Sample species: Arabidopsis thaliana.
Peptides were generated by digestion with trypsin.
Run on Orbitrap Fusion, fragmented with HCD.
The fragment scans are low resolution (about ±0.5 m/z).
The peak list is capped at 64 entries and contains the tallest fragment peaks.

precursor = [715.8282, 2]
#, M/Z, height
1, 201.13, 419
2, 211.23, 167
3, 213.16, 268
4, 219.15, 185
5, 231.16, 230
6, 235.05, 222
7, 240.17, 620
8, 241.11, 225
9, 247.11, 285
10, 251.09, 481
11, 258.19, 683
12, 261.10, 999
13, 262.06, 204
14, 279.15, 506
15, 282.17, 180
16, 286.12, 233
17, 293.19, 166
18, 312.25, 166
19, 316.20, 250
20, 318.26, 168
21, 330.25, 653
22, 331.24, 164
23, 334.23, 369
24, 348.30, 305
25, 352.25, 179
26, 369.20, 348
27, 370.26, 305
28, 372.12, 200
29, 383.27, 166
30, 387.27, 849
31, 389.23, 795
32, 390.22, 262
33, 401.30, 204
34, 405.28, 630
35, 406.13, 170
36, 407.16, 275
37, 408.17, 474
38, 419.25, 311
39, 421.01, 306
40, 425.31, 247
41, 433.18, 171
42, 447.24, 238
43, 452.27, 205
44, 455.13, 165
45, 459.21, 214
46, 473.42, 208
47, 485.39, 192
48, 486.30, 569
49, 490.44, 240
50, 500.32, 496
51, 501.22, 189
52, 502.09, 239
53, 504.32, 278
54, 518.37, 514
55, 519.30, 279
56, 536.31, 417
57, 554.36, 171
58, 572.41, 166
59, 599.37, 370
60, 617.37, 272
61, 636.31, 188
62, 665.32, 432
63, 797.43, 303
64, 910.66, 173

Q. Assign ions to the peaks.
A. b3-H2O at 330.25; b5 at 518.37; y2 at 279.15; b5-H2O at 500.32; b2 at 201.13; y4 at 536.31; b6-H2O at 599.37; b3 at 348.30; y3 at 407.16; b6 at 617.37; a5 at 490.44; b4 at 447.24; b5-H2O 13C at 501.22

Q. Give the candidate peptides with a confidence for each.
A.
1. LSFVAVDYEQEM (99%)

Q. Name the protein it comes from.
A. Actin-8 (ACT8, Q96293), residues 218 to 229; the same sequence is also encoded elsewhere (other genes: 2).

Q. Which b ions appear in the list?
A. b2, b3, b4, b5 and b6.